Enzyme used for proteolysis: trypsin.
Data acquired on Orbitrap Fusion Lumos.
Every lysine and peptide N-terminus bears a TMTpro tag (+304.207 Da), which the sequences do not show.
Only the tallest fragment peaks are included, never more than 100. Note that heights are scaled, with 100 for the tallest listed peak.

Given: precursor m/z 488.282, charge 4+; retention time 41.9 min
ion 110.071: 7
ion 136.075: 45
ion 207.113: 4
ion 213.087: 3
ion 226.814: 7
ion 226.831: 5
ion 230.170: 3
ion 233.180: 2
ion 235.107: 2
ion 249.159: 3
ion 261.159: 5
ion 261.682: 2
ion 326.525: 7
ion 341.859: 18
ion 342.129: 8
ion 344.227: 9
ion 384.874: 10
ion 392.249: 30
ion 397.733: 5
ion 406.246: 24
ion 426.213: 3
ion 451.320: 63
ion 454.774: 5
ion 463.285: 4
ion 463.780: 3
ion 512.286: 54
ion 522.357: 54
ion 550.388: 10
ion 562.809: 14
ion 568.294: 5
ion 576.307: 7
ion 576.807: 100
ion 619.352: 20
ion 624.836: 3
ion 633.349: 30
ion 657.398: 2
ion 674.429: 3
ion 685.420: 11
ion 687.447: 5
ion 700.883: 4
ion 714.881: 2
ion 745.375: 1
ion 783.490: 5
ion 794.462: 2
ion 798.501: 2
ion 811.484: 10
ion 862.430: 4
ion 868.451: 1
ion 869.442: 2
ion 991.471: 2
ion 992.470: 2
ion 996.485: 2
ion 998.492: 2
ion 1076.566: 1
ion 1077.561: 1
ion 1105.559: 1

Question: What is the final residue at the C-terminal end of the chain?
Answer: Lysine (K)

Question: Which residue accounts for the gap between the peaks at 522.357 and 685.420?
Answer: The observed gap, 163.063, agrees with the residue mass of tyrosine (Y), 163.063.

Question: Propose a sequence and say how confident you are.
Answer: RVNHPN(+0.98)ELYAK (99%)

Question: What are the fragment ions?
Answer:
y1 +K 451.32
y2 +A 522.36
y2 2+ 261.68
y3 +Y 685.42
y4 +L 798.50
b3 +RVN 674.43
b4 +H 811.48
b4 2+ 406.25
b5 2+ +P 454.77
b6 2+ +N(+0.98) 512.29
b6 3+ 341.86
b7 2+ +E 576.81
b7 3+ 384.87
b8 2+ +L 633.35
b9 2+ +Y 714.88
b3-NH3 657.40
b4-NH3 794.46
b4-NH3 2+ 397.73
b7-NH3 2+ 568.29
b8-NH3 2+ 624.84
a4 783.49
internal YA-CO 207.11
internal PN(+0.98) 213.09
internal YA 235.11
internal PN(+0.98)E 342.13
Imm-H 110.07
Imm-Y 136.08

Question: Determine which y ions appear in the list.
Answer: y1, y2, y3 and y4.

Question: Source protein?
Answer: Small ribosomal subunit protein bS1 (rpsA, Q6MP05), residues 434 to 444.

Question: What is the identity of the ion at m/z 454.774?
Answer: m/z 454.774 is due to b5 2+, that is, the first 5 residues (RVNHP), charge 2+.